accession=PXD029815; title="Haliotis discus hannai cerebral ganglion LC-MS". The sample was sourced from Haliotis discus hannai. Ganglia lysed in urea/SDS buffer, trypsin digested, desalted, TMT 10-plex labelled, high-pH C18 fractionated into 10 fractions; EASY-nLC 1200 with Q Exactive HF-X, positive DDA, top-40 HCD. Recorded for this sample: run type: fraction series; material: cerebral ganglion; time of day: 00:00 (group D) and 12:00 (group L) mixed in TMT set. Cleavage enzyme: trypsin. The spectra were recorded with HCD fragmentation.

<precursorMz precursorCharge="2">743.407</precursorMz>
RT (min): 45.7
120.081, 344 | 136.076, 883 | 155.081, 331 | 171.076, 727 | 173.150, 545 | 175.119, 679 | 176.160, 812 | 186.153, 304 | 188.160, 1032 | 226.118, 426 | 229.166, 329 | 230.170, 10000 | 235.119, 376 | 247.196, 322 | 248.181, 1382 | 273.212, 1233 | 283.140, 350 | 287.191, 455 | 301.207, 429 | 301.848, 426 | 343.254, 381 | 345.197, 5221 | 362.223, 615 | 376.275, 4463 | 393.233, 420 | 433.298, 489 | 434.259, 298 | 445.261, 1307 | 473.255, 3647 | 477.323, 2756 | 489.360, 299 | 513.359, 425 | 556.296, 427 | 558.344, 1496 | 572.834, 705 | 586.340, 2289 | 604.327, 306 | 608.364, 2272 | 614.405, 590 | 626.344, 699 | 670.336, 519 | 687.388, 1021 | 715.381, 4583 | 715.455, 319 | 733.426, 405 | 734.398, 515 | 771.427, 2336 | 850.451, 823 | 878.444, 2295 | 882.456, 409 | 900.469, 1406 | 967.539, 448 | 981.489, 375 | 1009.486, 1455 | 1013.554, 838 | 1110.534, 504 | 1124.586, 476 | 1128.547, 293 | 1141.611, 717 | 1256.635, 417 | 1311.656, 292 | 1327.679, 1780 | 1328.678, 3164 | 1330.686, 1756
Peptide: [TMT6plex]-DQLEYMTK[TMT6plex] (prob. 99%)
Mods: a TMT 6/10/11-plex tag on the N-terminus and a TMT 6/10/11-plex tag on K8 | Intensity explained: 67% | Backbone bonds with an ion: 7 of 7 | Source protein: Paramyosin (A0A286QYA2) | Specificity: one end was not made by the enzyme | Order taken from the database: none
Ions assigned:
- immonium Y, 136.076
- cleaved tag, 230.170
- b1, 345.197
- y1, 376.275
- a2, 445.261
- b2, 473.255
- y2, 477.323
- a3, 558.344
- b3, 586.340
- y3, 608.364
- a4, 687.388
- b4, 715.381
- prec-H2O++, 734.398
- y4, 771.427
- a5, 850.451
- b5, 878.444
- y5-H2O, 882.456
- y5, 900.469
- a6, 981.489
- b6, 1009.486
- y6, 1013.554
- b7, 1110.534
- y7-NH3, 1124.586
- y7, 1141.611